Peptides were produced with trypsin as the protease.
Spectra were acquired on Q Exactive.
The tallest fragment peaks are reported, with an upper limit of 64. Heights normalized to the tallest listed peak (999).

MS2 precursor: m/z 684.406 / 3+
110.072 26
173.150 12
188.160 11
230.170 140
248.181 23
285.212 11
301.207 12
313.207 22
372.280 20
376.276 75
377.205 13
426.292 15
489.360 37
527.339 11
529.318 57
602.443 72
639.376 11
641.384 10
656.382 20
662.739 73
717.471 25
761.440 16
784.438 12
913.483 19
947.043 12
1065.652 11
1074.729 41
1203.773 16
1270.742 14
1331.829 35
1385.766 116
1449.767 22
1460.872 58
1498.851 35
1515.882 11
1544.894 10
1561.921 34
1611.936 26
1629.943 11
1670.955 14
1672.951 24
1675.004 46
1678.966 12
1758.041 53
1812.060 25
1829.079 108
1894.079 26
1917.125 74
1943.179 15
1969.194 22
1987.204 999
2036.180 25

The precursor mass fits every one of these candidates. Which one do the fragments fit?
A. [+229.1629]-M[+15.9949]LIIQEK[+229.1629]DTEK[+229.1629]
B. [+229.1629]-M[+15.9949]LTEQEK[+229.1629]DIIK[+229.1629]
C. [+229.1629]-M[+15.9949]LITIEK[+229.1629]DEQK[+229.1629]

B, [+229.1629]-M[+15.9949]LTEQEK[+229.1629]DIIK[+229.1629]. Matching the b and y ions to the spectrum gives 4 for A, 12 for B and 4 for C.

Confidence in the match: high
Peak identities:
  376.276 y1
  489.360 y2
  602.443 y3
  717.471 y4
  1074.729 y5
  1203.773 y6
  1331.829 y7
  1460.872 y8
  1561.921 y9
  1675.004 y10
  377.205 b1
  1449.767 b8
  1544.894 y9-NH3
  426.292 b2-CH4SO
  527.339 b3-CH4SO
  656.382 b4-CH4SO
  784.438 b5-CH4SO
  913.483 b6-CH4SO
  1270.742 b7-CH4SO
  1385.766 b8-CH4SO
  1498.851 b9-CH4SO
  1611.936 b10-CH4SO
  230.170 tag ion